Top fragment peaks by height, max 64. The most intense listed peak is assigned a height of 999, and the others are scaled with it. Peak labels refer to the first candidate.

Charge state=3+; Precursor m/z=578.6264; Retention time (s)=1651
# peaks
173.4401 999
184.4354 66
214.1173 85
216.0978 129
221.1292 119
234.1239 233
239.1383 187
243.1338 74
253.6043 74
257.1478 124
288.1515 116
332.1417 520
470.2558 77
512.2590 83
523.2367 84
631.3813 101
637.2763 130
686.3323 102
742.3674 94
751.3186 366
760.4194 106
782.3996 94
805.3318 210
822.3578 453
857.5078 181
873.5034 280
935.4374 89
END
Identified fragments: 822.3578 y7, 751.3186 y6, 805.3318 y7-NH3, 637.2763 y5, 782.3996 b8-NH3, 935.4374 y8, 214.1173 b2, 523.2367 y4, 253.6043 y4-NH3^2
Peptide candidates:
1. VNTNVSALIANNQM[Dioxidation]GR [40%]
2. none of these [60%]
Precursor neutral mass: 1732.857 Da

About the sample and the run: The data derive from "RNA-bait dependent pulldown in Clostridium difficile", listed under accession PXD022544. Source organism: Clostridioides difficile 630. Recorded for this sample: strain: 630; material: cell lysate; extract: RNA-bait pull-down eluate (streptavidin beads). The protease used was trypsin. Mass spectrometer Orbitrap Fusion, fragmentation HCD.